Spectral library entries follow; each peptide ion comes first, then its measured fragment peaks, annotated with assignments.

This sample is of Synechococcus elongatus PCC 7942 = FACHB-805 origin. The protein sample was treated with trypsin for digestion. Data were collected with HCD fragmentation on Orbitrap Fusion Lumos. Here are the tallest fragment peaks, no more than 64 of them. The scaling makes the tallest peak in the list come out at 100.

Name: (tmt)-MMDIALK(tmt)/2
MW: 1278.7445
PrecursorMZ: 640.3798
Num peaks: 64
120.081 3
136.076 3
173.150 4
175.119 7
175.157 5
176.160 7
186.153 4
188.160 8
229.167 5
230.171 100 tag ion
301.207 6
315.260 6
321.131 9
325.117 6
333.113 3
333.216 14 a1
341.081 26
343.127 9
343.255 10
359.092 36
361.211 21 b1
376.276 35 y1
400.277 3
414.292 6
456.339 4
471.313 4
473.329 4
489.360 17 y2
492.251 8 b2
505.150 8
527.376 11
560.398 23 y3
567.169 3
568.179 4
581.150 3
594.157 7
595.163 7
599.159 7
603.860 6
607.279 53 b3
609.277 3
610.856 3
611.371 3
612.168 11
613.175 29
618.384 3
622.161 3
623.162 3
631.371 3 precursor-18^2
673.482 22 y4
720.363 14 b4
780.424 4
788.509 10 y5
791.400 19 b5
904.480 8 b6
919.550 13 y6
922.490 3
1050.583 9
1104.603 3
1105.605 4
1120.615 5
1121.622 6
1122.618 38
1123.623 55
Reliability: confident

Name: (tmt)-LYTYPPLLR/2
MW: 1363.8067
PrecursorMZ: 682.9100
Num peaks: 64
110.071 3
112.087 6 imm R-17
116.071 5
136.076 26 imm Y
156.113 3
158.093 11 y1-17
171.113 5
173.150 3
175.119 100 y1
175.156 4
176.160 5
183.149 17 internal-PL-28
186.153 3
188.160 8
199.108 4
211.144 19 internal-PL
228.171 8
230.171 91 tag ion
271.177 18 y2-17
288.203 6 y2
298.176 9
308.197 9 internal-PPL
315.260 32 a1
325.224 5
343.235 3
343.255 43 b1
368.230 86
376.276 4
385.256 22
393.286 3
395.229 5
421.281 7 internal-PPLL
434.244 5
438.307 4
439.290 3
456.339 7
478.323 3 a2
481.313 5 y4-17
498.341 4 y4
506.318 17 b2
535.361 8
570.380 3
578.367 34 y5-17
589.354 6 b3-18
595.393 26 y5
597.408 8
607.365 38 b3
641.399 5
650.403 11
660.898 4
672.908 7
726.404 4
742.434 11 a4
752.418 7 b4-18
758.456 11 y6
770.429 57 b4
859.504 15 y7
1022.568 31 y8
1077.617 6 b7
1135.652 13
1189.671 3
1190.676 6
1206.688 25
1207.690 69
Reliability: confident

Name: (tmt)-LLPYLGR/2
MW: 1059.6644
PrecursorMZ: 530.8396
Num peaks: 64
112.087 11 imm R-17
115.087 4
116.071 9
120.081 5
136.076 4 imm Y
157.108 3 y1-18
158.092 22 y1-17
172.108 6
173.092 3
173.150 7
175.119 66 y1
175.156 3
176.160 3
186.153 5
188.160 6
190.119 4
204.134 6
211.144 3 internal-LP
215.114 22 y2-17
229.166 4
230.170 81 tag ion
232.141 11 y2
233.129 13 internal-PY-28
261.124 18 internal-PY
277.199 8
315.260 35 a1
328.198 13 y3-17
342.252 4
342.271 3
343.254 69 b1
345.224 7 y3
374.207 14 internal-LPY
375.273 3
377.239 3
428.343 10 a2
430.285 3
431.228 3 internal-PYLG
448.255 4
455.336 4
456.339 100 b2
491.260 3 y4-17
508.288 4 y4
521.834 3 precursor-18^2
545.308 5
553.391 7 b3
559.332 4
588.314 19 y5-17
605.341 61 y5
644.396 7
688.459 16 a4
701.398 6 y6-17
716.454 53 b4
718.424 36 y6
757.481 4
801.542 4 a5
829.538 10 b5
831.508 17
885.517 3
886.545 5
888.530 6
902.545 52
903.548 79
905.555 76
933.550 3
Reliability: confident

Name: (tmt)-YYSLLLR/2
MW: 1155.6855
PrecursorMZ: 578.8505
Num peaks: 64
112.087 11 imm R-17
115.087 6
116.071 8
120.081 3
136.076 6 imm Y
140.082 3
156.113 7
158.092 18 y1-17
159.092 9
175.119 100 y1
175.156 5
176.160 5
186.153 3
188.160 9
199.181 7 internal-LL-28
227.176 5 internal-LL
229.166 3
230.170 84 tag ion
255.145 23
271.177 23 y2-17
272.171 6
288.203 6 y2
314.208 3 internal-SLL
315.260 9
343.254 14
346.176 5 internal-YSL-18
364.188 3 internal-YSL
365.238 13 a1
376.276 7
384.261 7 y3-17
393.234 19 b1
456.339 5
514.370 4 y4
556.297 12 b2
569.837 3
570.380 7
571.386 11
601.403 8 y5
625.319 6 b3-18
643.329 40 b3
656.393 5
683.466 4
684.468 5
700.419 6
728.417 13 a4
738.402 7 b4-18
753.490 5
756.413 57 b4
764.467 20 y6
770.497 8
771.501 15
813.501 8
841.500 5 a5
869.497 31 b5
884.587 6
926.587 6
927.527 16
982.565 6
983.549 3
997.623 12
998.547 4
998.634 21
999.555 57
1000.561 72
Reliability: confident

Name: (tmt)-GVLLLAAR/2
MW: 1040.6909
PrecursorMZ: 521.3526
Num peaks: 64
112.087 8 imm R-17
114.066 4
115.087 7 internal-AA-28
116.071 8
133.097 3
143.082 3 internal-AA
158.092 21 y1-17
175.119 83 y1
176.160 3
185.128 3 internal-LA
186.124 3
188.160 4
204.134 2
205.098 4
227.175 4 internal-LL
229.130 17 y2-17
229.167 2
230.170 26 tag ion
246.156 5 y2
259.197 3 a1
270.182 2
271.177 4
287.192 9 b1
300.167 11 y3-17
306.717 3
313.224 3
317.193 6 y3
341.219 3
357.053 2
358.265 9 a2
363.259 4
386.260 18 b2
398.778 2
413.251 4 y4-17
426.308 4
430.277 6 y4
454.305 4
471.349 3 a3
498.346 3
499.344 42 b3
512.348 5 precursor-18^2
512.835 3 precursor-17^2
513.338 8
526.335 2 y5-17
543.362 9 y5
584.433 6 a4
611.426 2
612.428 67 b4
656.446 13 y6
697.520 3 a5
725.512 39 b5
755.514 6 y7
768.555 2 a6
796.550 26 b6
812.536 16
839.588 2
866.546 5
867.597 6
868.542 3
868.588 2
869.551 4
883.572 100
886.583 38
912.572 3
Reliability: confident